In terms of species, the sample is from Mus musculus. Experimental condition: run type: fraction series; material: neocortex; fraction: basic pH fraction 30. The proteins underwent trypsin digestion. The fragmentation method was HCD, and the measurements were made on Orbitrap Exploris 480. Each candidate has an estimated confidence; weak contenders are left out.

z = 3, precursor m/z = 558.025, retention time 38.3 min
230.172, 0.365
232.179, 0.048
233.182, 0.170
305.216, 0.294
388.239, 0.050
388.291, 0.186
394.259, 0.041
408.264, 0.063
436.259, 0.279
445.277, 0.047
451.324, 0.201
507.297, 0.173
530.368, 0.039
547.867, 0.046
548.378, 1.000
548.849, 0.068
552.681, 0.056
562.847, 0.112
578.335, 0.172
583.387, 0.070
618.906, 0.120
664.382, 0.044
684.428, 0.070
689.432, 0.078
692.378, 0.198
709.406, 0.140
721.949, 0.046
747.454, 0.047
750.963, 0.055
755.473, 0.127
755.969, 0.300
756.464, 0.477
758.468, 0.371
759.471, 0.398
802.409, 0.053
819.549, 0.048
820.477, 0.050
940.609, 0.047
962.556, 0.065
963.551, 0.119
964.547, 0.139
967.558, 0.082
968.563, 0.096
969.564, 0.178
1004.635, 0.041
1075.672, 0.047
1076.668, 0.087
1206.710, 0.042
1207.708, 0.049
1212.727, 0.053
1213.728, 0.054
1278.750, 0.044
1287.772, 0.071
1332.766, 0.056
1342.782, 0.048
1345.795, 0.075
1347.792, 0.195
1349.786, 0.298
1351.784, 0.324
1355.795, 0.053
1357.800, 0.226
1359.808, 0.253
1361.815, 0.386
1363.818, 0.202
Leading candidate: [TMTpro]-MAANK[TMTpro]PK[TMTpro]
Confidence in the match: 99%
Modifications: a TMTpro tag on the N-terminus, a TMTpro tag on K5 and a TMTpro tag on K7 | Elemental formula: C56[13C]21H133N13[15N]6O18S | Bonds covered: 6 of 6 | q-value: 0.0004 | From protein: Ras-related protein Ral-A (Rala, P63321) | Protein positions: 1-7 | Neutral mass: 1671.053 Da
Peak assignments: 305.216 [intact tag], 408.264 [a1], 436.259 [b1], 451.324 [y1], 507.297 [b2], 530.368 [y2-18], 547.867 [y4^2], 548.378 [y2], 562.847 [b5^2], 578.335 [b3], 583.387 [y5^2], 618.906 [y6^2], 664.382 [a4], 689.432 [int. AANK[TMTpro]], 692.378 [b4]